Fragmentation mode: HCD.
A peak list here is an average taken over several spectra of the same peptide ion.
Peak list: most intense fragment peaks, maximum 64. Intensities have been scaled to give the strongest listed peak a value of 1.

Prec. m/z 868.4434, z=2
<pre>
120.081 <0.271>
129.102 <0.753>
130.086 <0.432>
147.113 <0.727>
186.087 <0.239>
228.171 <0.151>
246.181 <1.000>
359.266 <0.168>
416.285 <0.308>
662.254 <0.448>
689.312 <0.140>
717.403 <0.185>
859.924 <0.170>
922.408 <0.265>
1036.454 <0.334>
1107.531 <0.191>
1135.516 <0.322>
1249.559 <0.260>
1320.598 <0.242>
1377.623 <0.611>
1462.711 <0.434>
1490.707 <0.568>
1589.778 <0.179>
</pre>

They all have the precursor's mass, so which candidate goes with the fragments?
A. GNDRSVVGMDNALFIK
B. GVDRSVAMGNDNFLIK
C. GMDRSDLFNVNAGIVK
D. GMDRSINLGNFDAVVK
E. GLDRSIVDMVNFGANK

Best fit: C
Matched ions (b and y): 2 for A, 2 for B, 14 for C, 6 for D and 2 for E.

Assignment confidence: 0.99
What each peak is: 147.113 [y1 +K]; 246.181 [y2 +V]; 359.266 [y3 +I]; 416.285 [y4 +G]; 662.254 [b6]; 922.408 [b8 +LF]; 1036.454 [b9 +N]; 1135.516 [b10 +V]; 1249.559 [b11 +N]; 1320.598 [b12 +A]; 1377.623 [b13 +G]; 689.312 [b13 2+]; 1490.707 [b14 +I]; 1589.778 [b15 +V]; 129.102 [y1-H2O]; 130.086 [y1-NH3]; 228.171 [y2-H2O]; 1107.531 [a10]; 1462.711 [a14]; 859.924 [p-NH3 2+]; 186.087 [int NA]; 120.081 [F immonium]